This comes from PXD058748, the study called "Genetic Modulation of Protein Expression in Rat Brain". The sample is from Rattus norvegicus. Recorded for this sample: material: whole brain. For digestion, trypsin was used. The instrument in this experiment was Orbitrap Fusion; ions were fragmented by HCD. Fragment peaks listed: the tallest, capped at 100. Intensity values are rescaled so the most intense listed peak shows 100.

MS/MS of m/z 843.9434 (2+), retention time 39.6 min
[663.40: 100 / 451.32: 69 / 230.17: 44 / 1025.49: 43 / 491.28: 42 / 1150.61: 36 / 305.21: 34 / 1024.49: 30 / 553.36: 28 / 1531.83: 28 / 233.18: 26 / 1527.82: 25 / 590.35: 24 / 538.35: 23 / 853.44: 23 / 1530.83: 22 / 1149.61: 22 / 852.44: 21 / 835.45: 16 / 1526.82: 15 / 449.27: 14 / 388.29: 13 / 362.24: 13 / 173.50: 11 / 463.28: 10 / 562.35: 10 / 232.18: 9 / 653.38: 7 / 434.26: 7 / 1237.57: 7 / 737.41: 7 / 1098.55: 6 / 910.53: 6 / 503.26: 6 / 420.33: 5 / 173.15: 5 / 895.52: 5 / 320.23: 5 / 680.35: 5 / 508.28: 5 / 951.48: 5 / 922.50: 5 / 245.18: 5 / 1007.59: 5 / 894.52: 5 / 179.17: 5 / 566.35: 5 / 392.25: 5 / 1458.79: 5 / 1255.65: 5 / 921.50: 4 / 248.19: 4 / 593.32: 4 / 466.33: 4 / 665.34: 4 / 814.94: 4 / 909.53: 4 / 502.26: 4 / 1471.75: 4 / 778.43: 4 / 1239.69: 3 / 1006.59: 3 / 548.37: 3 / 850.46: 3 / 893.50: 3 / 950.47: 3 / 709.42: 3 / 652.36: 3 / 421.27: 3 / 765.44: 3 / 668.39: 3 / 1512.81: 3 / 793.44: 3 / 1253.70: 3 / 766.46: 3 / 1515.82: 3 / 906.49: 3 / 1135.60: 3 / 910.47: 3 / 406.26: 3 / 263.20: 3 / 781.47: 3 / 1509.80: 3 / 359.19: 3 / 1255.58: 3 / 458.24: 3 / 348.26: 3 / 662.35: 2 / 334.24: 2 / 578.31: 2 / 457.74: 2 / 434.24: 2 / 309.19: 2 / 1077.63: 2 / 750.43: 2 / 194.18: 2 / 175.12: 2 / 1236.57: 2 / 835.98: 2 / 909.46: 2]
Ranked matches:
  [+304.2071]-GEVFDGDPDK[+304.2071], probability 0.99
Monoisotopic mass: 1685.8758 Da
Mass error: -2.1 ppm
Explained intensity: 41%
Cleavages seen: 9 of 9
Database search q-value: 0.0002
Protein: Mitochondrial import inner membrane translocase subunit TIM44 (Timm44, O35094)
Position in protein: 407-416
Protein's organism: Rattus norvegicus
Precursor neutral mass: 1685.872 Da
Residues the ladder does not order: none
What each peak is:
ion	m/z
y1	451.32
y2	566.35
y3	663.40
y4	778.43
y5	835.45
y6	950.47
b1	362.24
b2	491.28
b3	590.35
b4	737.41
b5	852.44
b6	909.46
b7	1024.49
b9	1236.57
a1	334.24
a2	463.28
a3	562.35
a4	709.42
intact tag	305.21
b5 M+1	853.44